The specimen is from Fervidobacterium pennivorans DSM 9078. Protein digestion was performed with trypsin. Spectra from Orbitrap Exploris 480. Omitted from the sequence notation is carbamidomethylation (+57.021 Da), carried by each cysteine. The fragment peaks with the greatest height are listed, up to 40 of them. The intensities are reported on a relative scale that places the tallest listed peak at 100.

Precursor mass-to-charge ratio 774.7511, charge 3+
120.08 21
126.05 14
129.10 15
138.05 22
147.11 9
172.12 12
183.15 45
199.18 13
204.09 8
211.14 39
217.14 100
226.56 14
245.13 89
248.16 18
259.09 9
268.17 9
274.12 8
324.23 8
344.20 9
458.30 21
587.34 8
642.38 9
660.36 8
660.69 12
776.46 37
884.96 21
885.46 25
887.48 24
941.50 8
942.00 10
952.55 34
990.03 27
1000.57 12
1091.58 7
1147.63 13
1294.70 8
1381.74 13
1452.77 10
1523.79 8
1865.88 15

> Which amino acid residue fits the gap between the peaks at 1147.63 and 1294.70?
The peaks are 147.07 apart, matching phenylalanine (F) with residue mass 147.07.

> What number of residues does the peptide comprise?
22 residues in total.

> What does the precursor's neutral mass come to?
Subtract 1.00728 from the m/z and multiply the result by 3: 2321.231 Da.

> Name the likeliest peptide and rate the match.
MIVPLGSTAASFFLGKDEPITK
Match confidence: 99%

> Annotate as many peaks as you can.
147.11 (y1), 248.16 (y2), 458.30 (y4), 587.34 (y5), 887.48 (y8), 1000.57 (y9), 1147.63 (y10), 1294.70 (y11), 1381.74 (y12), 1452.77 (y13), 884.96 (y17^2), 990.03 (y19^2), 245.13 (b2), 344.20 (b3), 941.50 (b10), 129.10 (y1-18), 217.14 (a2), 183.15 (int PL-28), 211.14 (int PL), 268.17 (int PLG), 120.08 (immonium F), 885.46 (y17^2 M+1)